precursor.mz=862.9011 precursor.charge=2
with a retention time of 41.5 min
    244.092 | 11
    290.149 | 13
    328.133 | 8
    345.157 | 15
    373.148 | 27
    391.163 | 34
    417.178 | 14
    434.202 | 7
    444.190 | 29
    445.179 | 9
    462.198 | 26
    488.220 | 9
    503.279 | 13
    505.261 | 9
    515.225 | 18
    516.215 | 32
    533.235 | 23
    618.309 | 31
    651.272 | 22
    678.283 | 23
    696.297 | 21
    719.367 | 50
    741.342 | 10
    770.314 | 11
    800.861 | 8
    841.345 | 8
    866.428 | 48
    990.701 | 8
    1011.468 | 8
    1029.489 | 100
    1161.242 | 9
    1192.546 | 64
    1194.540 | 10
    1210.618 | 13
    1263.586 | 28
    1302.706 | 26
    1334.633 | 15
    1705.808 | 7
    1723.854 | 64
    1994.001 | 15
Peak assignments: 244.092 = b2, 290.149 = int(FAA), 373.148 = b3-H2O, 391.163 = b3, 434.202 = a4, 444.190 = b4-H2O, 445.179 = b4-NH3, 462.198 = b4, 503.279 = y4, 515.225 = b5-H2O, 516.215 = b5-NH3, 533.235 = b5, 618.309 = y5, 678.283 = b6-H2O, 696.297 = b6, 719.367 = y6, 741.342 = y12 2+, 841.345 = b7-H2O, 866.428 = y7, 1011.468 = y8-H2O, 1029.489 = y8, 1192.546 = y9, 1263.586 = y10, 1334.633 = y11
Leading candidate: ENFAAYYFTDENLK - 75%; ENFAAYYFTDQDIK - 10%
The fragments do not clearly separate these candidates.
Observed mass: 1723.788 Da

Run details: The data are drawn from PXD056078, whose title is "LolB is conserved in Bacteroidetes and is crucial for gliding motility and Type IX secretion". The origin of the sample is Flavobacterium johnsoniae. Protein digestion was performed with trypsin. Spectra from timsTOF Pro.